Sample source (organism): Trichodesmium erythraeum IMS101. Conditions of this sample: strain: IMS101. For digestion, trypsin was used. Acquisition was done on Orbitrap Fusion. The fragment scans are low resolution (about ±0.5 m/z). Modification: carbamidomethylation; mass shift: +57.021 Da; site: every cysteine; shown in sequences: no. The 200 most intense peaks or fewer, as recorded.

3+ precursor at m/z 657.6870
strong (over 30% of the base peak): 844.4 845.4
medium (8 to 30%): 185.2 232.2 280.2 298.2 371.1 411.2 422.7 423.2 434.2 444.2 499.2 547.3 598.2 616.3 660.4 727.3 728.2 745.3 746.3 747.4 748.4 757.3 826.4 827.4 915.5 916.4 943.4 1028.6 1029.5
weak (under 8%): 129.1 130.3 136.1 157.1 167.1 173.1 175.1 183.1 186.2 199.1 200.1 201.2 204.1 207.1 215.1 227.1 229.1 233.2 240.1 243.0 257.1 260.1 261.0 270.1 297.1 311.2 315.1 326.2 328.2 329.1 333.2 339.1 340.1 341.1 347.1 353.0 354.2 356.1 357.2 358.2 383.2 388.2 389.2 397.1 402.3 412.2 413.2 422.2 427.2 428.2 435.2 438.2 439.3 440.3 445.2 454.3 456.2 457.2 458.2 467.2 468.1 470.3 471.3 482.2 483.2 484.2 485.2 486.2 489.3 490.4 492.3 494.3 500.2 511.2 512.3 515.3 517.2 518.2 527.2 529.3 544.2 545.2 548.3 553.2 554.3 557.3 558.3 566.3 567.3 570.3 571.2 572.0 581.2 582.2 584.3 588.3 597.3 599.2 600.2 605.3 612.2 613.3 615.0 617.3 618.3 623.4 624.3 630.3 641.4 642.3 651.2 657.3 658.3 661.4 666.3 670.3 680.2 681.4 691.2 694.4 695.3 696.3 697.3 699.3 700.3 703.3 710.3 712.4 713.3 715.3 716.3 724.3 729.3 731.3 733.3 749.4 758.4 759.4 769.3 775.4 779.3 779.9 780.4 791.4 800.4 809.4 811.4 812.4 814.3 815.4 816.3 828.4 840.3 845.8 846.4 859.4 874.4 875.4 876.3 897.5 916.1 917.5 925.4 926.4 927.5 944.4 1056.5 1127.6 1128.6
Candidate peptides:
#1 EMQQVEVVIAPSLLTEGK | very high
Modifications: none; Molecular formula: C86H147N21O29S; Calculated mass: 1970.0394 Da; Precursor mass error: -0.1 ppm; Share of listed intensity explained: 36%; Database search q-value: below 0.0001; Neutral mass: 1970.039 Da; Residues the ladder does not order: E1-Q4, A10-P11, G17-K18
Ions assigned: 204.1 y2, 333.2 y3, 371.1 b3-H2O, 422.7 y8++ or b7++, 434.2 y4, 435.2 y4 iso1, 499.2 b4-H2O, 517.2 b4, 547.3 y5, 548.3 y5 iso1, 598.2 b5-H2O, 616.3 b5, 617.3 b5 iso1, 660.4 y6, 661.4 y6 iso1, 727.3 b6-H2O, 745.3 b6, 746.3 b6 iso1, 747.4 y7, 748.4 y7 iso1, 826.4 b7-H2O, 844.4 b7 or y8, 915.5 y9, 943.4 b8, 944.4 b8 iso1, 1028.6 y10, 1029.5 y10 iso1, 1056.5 b9